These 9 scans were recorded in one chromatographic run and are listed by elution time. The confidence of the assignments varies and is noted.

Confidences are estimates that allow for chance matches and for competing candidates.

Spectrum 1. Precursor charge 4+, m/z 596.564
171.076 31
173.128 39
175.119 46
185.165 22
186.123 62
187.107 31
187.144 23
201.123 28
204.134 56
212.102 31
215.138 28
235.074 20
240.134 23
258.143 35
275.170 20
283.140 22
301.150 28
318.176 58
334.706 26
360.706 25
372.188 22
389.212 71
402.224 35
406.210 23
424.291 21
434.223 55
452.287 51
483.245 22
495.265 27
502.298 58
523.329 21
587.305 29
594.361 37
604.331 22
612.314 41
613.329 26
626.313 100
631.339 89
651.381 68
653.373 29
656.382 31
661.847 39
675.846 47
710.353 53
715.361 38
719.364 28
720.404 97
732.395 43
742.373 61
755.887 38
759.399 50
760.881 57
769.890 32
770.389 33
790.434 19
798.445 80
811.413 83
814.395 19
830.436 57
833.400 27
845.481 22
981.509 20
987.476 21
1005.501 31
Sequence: [+57.0215]-RQAEQEGRPAAVSTLQQSLEK 15%; RQAE[+57.0215]QEGRPAAVSTLQQSLEK 10%; RQAEQE[+57.0215]GRPAAVSTLQQSLEK 10%
Same sequence; the site is what is uncertain.
Peak labels (top candidate): y5 604.331 | y6 732.395 | y7 845.481 | b11++ 626.313 | b12++ 675.846 | b13++ 719.364 | b14++ 769.890 | y2-H2O 258.143 | y5-NH3 587.305 | y6-NH3 715.361 | b13-H2O++ 710.353 | b14-H2O++ 760.881 | internal PAA 240.134 | b14++ M+1 770.389

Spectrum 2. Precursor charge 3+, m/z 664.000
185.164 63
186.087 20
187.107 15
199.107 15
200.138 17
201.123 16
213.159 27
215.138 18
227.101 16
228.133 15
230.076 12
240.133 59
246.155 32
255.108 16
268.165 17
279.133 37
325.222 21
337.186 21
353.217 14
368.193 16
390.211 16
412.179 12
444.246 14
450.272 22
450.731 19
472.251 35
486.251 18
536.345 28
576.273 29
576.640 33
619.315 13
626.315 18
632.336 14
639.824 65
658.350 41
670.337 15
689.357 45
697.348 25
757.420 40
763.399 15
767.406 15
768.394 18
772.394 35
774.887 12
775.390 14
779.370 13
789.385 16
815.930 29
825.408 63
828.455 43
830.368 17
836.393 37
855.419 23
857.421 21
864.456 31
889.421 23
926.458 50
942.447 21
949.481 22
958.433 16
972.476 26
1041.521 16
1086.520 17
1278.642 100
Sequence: IVNDAKEGDVIM[+15.9949]LE[+57.0215]NTR 75%
Peak labels: y3 390.211 | y4 576.273 | y5 689.357 | y6 836.393 | y7 949.481 | y13++ 774.887 | y15++ 889.421 | b2 213.159 | b9 942.447 | b10 1041.521 | y6-CH4SO 772.394 | y15-CH4SO++ 857.421 | a2 185.164 | y13++ M+1 775.390

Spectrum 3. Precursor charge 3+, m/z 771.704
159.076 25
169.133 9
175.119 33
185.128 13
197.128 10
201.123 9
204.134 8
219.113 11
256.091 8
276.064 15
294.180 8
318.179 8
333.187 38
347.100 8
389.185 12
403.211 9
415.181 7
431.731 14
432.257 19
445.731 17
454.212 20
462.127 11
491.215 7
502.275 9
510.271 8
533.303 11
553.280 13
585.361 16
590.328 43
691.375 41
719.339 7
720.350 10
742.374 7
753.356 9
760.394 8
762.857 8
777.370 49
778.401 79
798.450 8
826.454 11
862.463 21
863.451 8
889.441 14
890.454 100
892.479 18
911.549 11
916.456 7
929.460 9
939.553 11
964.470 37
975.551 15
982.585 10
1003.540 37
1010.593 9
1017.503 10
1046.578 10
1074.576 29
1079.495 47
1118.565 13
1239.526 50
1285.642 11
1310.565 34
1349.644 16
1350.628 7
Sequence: M[+15.9949]VRPGYGLLAC[+57.0215]DE[+57.0215]STGTVGTR 80%; MVRP[+15.9949]GYGLLAC[+57.0215]DE[+57.0215]STGTVGTR 10%
Same sequence; the site is what is uncertain.
Peak labels (top candidate): y1 175.119 | y3 333.187 | y4 432.257 | y5 533.303 | y6 590.328 | y7 691.375 | y8 778.401 | y9 964.470 | y10 1079.495 | y11 1239.526 | y12 1310.565 | b3 403.211 | b6 720.350 | b7 777.370 | b7++ 389.185 | b8 890.454 | b8++ 445.731 | b9 1003.540 | b9++ 502.275 | b10 1074.576 | b12 1349.644 | y8-H2O 760.394 | b8-CH4SO 826.454 | b12-CH4SO 1285.642 | a2 219.113 | a8 862.463 | a9 975.551 | a10 1046.578 | internal TG 159.076 | internal LA 185.128 | internal TV 201.123 | internal C[+57.0215]D 276.064 | internal AC[+57.0215]D 347.100 | internal C[+57.0215]DE[+57.0215] 462.127

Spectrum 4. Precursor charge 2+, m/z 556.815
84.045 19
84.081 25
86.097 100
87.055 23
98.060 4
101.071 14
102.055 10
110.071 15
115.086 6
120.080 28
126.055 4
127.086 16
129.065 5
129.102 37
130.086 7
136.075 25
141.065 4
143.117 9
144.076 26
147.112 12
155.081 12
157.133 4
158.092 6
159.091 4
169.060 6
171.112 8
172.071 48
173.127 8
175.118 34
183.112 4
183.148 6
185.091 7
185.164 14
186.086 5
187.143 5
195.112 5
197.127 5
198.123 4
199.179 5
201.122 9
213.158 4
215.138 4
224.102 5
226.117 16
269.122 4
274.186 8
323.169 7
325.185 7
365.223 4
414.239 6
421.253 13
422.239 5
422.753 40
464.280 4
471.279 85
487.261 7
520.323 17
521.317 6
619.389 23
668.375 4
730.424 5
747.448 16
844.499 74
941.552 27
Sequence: [+57.0215]-GGPPQVVFVR 75%
Peak labels: y1 175.118 | y2 274.186 | y3 421.253 | y4 520.323 | y5 619.389 | y6 747.448 | y7 844.499 | y7++ 422.753 | y8 941.552 | y8++ 471.279 | b2 172.071 | b3 269.122 | y1-NH3 158.092 | y6-NH3 730.424 | y7-NH3++ 414.239 | a1 87.055 | a2 144.076 | internal GP-CO 127.086 | internal GP 155.081 | internal PP 195.112 | internal PQ-CO 198.123 | internal PQ 226.117 | internal PPQ 323.169 | internal PQV 325.185 | internal PPQV 422.239 | internal PPQVVF 668.375 | Q-NH3 immonium 84.045 | Q immonium 101.071 | F immonium 120.080

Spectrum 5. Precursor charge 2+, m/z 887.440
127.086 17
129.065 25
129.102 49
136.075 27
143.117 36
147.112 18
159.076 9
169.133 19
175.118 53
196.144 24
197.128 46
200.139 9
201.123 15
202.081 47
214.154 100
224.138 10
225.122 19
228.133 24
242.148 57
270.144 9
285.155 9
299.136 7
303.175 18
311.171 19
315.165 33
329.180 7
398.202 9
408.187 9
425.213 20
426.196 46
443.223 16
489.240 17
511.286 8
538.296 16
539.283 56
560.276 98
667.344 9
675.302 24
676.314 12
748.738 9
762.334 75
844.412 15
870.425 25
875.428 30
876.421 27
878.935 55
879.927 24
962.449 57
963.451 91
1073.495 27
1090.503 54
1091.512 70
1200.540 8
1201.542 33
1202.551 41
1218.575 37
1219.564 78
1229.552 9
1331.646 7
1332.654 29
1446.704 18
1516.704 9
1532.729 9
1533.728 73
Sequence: QISNLQQSISDAE[+57.0215]QR 90%
Peak labels: y1 175.118 | y2 303.175 | y3 489.240 | y4 560.276 | y5 675.302 | y6 762.334 | y8 962.449 | y9 1090.503 | y10 1218.575 | y11 1331.646 | y13 1532.729 | b2 242.148 | b3 329.180 | b4 443.223 | y10-NH3 1201.542 | b2-H2O 224.138 | b2-NH3 225.122 | b3-H2O 311.171 | b4-H2O 425.213 | b4-NH3 426.196 | b5-H2O 538.296 | b5-NH3 539.283 | b6-NH3 667.344 | a2 214.154 | internal NL-CO 200.139 | internal IS 201.123 | internal SN 202.081 | internal NL 228.133 | internal ISN 315.165 | y9 M+1 1091.512 | y10-NH3 M+1 1202.551

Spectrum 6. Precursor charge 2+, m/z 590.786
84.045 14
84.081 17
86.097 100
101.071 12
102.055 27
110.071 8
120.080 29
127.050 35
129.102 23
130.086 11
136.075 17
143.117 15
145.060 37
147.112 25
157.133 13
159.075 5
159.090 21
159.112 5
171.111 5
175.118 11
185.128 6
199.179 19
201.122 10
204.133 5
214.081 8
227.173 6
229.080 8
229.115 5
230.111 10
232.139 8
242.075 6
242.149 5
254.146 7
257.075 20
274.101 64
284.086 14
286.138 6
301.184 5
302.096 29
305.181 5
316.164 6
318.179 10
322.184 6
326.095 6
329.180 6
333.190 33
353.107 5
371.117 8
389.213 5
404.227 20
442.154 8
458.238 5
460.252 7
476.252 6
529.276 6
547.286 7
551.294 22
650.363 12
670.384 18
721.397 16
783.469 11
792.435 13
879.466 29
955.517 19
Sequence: [+57.0215]-DESAAVFAWK 30%; DE[+57.0215]SAAVFAWK 25%; D[+57.0215]ESAAVFAWK 20%
Same sequence; the site is what is uncertain.
Peak labels (top candidate): y1 147.112 | y2 333.190 | y3 404.227 | y4 551.294 | y5 650.363 | y6 721.397 | y7 792.435 | y8 879.466 | b2 302.096 | y1-H2O 129.102 | y1-NH3 130.086 | y2-NH3 316.164 | b2-H2O 284.086 | b3-H2O 371.117 | b4-H2O 442.154 | a1 145.060 | a2 274.101 | internal AV-CO 143.117 | internal SA 159.075 | internal AV 171.111 | internal SAA 230.111 | internal AAV 242.149 | internal AVF 318.179 | internal SAAV 329.180 | internal AAVF 389.213 | E-H2O immonium 84.045 | K-NH3 immonium 84.081 | E immonium 102.055 | F immonium 120.080 | W immonium 159.090

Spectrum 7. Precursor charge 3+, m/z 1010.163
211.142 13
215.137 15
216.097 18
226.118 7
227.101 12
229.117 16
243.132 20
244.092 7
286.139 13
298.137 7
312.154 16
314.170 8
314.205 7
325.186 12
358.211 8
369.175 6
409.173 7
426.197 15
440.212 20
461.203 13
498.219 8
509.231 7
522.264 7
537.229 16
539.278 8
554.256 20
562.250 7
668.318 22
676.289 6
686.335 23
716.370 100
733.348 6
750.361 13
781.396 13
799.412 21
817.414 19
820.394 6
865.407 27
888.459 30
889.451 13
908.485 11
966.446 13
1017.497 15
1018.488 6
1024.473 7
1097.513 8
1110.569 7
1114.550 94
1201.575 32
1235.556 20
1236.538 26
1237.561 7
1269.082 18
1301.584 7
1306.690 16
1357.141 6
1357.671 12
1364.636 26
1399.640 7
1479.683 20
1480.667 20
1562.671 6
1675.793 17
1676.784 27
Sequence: GIDLESAIPVQDNPVDYSPEATPPEFAR with an M+1 precursor 85%
Peak labels: y4 522.264 | y6 716.370 | y7 817.414 | y8 888.459 | y9 1017.497 | y10 1114.550 | y11 1201.575 | y12 1364.636 | y13 1479.683 | y15 1675.793 | b3 286.139 | b7 686.335 | b8 799.412 | y10-NH3 1097.513 | b7-H2O 668.318 | b8-H2O 781.396 | internal IP 211.142 | internal LE-CO 215.137 | internal QD-CO 216.097 | internal PE 227.101 | internal ID 229.117 | internal LE 243.132 | internal QD 244.092 | internal PEA 298.137 | internal PVD 312.154 | internal PVQ 325.186 | internal DNPV 426.197 | internal PVQD 440.212 | internal PVQDN 554.256 | internal PVDYS 562.250 | y15 M+1 1676.784

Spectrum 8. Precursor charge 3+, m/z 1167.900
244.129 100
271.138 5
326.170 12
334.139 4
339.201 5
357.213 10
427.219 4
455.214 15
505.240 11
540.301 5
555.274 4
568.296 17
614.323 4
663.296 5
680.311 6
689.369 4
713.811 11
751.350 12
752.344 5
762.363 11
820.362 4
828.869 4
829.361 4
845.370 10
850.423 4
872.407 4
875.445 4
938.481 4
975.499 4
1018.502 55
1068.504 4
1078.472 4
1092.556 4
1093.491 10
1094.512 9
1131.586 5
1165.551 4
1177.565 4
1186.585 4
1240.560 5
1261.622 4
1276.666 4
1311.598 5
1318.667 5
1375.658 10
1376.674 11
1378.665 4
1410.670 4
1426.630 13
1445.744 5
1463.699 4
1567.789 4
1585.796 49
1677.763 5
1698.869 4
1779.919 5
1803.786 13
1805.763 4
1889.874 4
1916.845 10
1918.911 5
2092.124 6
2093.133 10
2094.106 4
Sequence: SSSSRPQDTFFAN[+0.9840]FTEIPLDELPAVASESTEK 90%
Peak labels: y6 680.311 | y7 751.350 | y8 850.423 | y10 1018.502 | y11 1131.586 | y13 1375.658 | y15 1585.796 | y16 1698.869 | b5 505.240 | b8 845.370 | b10 1093.491 | b11 1240.560 | b12 1311.598 | b13 1426.630 | b13++ 713.811 | b16 1803.786 | b17 1916.845 | y6-NH3 663.296 | y15-H2O 1567.789 | b15-H2O++ 828.869 | b15-NH3++ 829.361 | internal PLD 326.170 | internal FAN[+0.9840] 334.139 | internal PAVA 339.201 | internal PLDE 455.214 | internal PAVASE 555.274 | internal PLDEL 568.296

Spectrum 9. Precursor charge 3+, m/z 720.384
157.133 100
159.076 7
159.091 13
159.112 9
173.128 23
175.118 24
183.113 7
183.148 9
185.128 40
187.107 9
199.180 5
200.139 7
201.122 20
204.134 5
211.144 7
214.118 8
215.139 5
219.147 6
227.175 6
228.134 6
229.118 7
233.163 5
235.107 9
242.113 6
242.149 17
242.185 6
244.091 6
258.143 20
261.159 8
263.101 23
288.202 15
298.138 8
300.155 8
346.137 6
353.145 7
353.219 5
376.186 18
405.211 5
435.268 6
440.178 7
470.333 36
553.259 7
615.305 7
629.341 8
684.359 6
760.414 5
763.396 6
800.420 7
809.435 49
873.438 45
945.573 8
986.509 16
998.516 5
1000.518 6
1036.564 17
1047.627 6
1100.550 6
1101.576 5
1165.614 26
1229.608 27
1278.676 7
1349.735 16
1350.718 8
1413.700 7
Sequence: ALFDLSVAIENLPM[+15.9949]H[+57.0215]FLR 70%
Peak labels: y1 175.118 | y2 288.202 | y3 435.268 | y4 629.341 | y6 873.438 | y7 986.509 | y8 1100.550 | y9 1229.608 | y9++ 615.305 | y11 1413.700 | y13++ 800.420 | b2 185.128 | y6-CH4SO 809.435 | y8-CH4SO 1036.564 | a2 157.133 | internal SVA 258.143 | internal LFD 376.186

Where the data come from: The sample originates from Phaeodactylum tricornutum. Experimental condition: material: cells. The proteins were cleaved with trypsin. The instrument used was Q Exactive Plus.